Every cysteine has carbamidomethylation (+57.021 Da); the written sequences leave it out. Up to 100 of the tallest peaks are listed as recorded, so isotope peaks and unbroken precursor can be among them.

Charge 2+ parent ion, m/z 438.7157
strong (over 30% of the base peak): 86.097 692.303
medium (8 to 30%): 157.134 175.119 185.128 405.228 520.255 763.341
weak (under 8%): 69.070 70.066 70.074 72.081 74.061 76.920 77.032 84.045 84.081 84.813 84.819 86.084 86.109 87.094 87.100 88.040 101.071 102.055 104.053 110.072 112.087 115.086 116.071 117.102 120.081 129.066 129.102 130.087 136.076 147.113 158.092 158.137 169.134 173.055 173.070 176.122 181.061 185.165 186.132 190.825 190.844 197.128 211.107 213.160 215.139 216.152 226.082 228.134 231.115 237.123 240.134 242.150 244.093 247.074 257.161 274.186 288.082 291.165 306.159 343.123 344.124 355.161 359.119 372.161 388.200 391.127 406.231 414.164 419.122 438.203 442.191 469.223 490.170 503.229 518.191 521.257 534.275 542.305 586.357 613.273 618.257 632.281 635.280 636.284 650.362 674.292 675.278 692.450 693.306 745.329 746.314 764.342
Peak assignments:
y1: 175.119
y2: 274.186
y3: 405.228
y4: 520.255
y5: 635.280
y6: 692.303
y7: 763.341
b2: 185.128
b3: 242.150
y1-NH3: 158.092
y2-NH3: 257.161
y3-NH3: 388.200
y4-NH3: 503.229
y5-NH3: 618.257
y6-H2O: 674.292
y6-NH3: 675.278
y7-H2O: 745.329
y7-NH3: 746.314
a2: 157.134
internal AG-CO: 101.071
internal AG: 129.066
internal GD: 173.055
internal MV: 231.115
internal AGD: 244.093
internal DM: 247.074
internal GDD: 288.082
internal AGDD: 359.119
internal GDDM: 419.122
immonium V: 72.081
immonium L/I: 86.097
immonium D: 88.040
immonium M: 104.053
immonium R-NH3: 112.087
immonium L/I iso1: 87.100
a2 iso1: 158.137
y1 iso1: 176.122
b2 iso1: 186.132
y3 iso1: 406.231
y4 iso1: 521.257
y5 iso1: 636.284
y6 iso1: 693.306
y7 iso1: 764.342
Plausible peptides:
  IAGDDMVR	very high
Mods: none
Calculated monoisotopic mass: 875.4171 Da
Explained intensity: 86%
Backbone bonds with an ion: 7 of 7
Source protein: Uridine phosphorylase (udp, D8DYI9)
Taxon: Segatella baroniae

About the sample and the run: Source species: Segatella baroniae B14. Sample conditions: strain: B14; material: cells; medium: M2-B. The protease here was trypsin. Acquired on Q Exactive HF with HCD.